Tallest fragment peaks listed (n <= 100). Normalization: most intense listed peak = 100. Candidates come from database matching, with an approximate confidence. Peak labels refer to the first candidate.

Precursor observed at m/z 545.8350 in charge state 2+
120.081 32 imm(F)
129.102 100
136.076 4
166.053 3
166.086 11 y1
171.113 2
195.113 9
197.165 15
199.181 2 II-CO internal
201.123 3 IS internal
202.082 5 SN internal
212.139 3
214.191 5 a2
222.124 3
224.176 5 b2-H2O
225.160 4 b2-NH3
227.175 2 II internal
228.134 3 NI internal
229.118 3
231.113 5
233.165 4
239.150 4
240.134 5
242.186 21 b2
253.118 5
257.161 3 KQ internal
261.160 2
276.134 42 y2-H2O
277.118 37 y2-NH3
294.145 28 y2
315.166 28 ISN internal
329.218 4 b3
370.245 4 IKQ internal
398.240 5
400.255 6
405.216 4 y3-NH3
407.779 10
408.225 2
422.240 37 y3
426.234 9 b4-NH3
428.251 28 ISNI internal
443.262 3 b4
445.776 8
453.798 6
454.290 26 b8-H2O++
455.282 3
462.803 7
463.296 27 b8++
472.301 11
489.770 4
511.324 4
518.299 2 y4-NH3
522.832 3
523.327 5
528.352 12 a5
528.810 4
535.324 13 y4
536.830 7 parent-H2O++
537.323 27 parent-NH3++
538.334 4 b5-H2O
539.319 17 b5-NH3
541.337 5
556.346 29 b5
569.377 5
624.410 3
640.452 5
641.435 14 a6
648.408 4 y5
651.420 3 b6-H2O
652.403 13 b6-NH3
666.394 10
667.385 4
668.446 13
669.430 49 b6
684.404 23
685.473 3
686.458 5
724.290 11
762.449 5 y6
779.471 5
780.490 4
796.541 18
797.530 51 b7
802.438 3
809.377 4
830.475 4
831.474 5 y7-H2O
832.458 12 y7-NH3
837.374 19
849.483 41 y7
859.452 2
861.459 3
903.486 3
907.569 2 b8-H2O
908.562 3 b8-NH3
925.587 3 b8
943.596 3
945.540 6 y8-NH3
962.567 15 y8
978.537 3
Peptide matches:
- KISNIIKQF (confidence 0.99)
Elemental formula: C51H87N13O13 | Theoretical neutral mass: 1089.6546 Da | Share of listed intensity explained: 64% | Bond coverage: 8 of 8 | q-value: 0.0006 | Measured neutral mass: 1089.655 Da | Residues the ladder does not order: none

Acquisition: This sample is of Homo sapiens origin. Experimental condition: extract: HLA-I bound peptides (immunoprecipitation). Sample preparation did not include digestion with a protease. MS/MS on Orbitrap Fusion Lumos, fragmentation by HCD.